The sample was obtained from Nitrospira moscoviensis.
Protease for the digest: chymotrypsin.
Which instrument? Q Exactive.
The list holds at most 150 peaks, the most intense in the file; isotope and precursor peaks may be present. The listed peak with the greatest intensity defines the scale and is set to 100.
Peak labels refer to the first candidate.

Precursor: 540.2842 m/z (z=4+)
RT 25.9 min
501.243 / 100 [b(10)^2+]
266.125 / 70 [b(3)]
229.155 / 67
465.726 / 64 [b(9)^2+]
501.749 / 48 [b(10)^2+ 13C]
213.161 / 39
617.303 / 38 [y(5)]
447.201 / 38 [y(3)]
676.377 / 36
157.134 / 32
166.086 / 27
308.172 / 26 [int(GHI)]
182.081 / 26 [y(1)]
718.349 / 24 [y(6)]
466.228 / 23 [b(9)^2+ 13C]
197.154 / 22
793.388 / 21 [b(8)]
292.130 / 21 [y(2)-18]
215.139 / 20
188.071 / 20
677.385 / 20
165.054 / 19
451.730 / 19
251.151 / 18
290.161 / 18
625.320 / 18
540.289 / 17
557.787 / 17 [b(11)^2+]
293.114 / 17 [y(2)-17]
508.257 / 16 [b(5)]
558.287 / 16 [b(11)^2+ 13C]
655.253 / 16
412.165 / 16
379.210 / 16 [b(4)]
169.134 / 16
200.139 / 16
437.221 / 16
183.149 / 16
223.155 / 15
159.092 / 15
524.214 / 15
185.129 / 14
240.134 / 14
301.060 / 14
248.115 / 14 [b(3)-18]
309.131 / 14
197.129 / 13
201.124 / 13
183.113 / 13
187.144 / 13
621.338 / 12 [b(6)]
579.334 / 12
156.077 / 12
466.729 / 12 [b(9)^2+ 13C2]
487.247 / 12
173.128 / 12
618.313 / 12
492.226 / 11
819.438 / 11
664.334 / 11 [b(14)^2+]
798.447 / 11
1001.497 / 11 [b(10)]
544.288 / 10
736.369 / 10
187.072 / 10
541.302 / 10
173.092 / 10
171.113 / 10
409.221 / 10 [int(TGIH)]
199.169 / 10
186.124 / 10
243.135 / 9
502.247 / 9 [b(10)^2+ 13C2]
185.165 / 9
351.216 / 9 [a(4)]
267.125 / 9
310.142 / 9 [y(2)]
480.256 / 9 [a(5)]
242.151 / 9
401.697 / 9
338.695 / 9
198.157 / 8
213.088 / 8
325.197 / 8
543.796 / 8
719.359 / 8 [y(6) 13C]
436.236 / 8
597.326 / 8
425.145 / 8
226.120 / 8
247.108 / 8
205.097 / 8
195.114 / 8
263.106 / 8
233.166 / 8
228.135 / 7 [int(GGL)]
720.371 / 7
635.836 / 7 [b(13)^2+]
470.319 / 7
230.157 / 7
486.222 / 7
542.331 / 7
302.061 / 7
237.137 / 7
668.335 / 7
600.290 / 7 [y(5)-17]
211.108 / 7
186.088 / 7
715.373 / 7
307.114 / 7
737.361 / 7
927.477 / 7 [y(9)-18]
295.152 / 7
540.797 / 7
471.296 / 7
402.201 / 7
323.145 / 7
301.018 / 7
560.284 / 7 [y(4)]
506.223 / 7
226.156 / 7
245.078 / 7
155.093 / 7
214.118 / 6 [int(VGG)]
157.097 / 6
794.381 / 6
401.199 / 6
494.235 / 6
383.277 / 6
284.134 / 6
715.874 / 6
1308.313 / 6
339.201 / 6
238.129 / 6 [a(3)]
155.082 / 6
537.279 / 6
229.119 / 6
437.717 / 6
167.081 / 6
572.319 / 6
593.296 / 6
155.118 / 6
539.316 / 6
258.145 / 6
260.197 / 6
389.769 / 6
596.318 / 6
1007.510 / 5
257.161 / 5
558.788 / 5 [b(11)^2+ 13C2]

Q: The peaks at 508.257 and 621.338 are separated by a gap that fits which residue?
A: Difference 113.081, in line with leucine or isoleucine (L/I) (residue mass 113.084).

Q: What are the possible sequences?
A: AGHIEIGDHAIVGGLTGIHQY
Probability: 0.99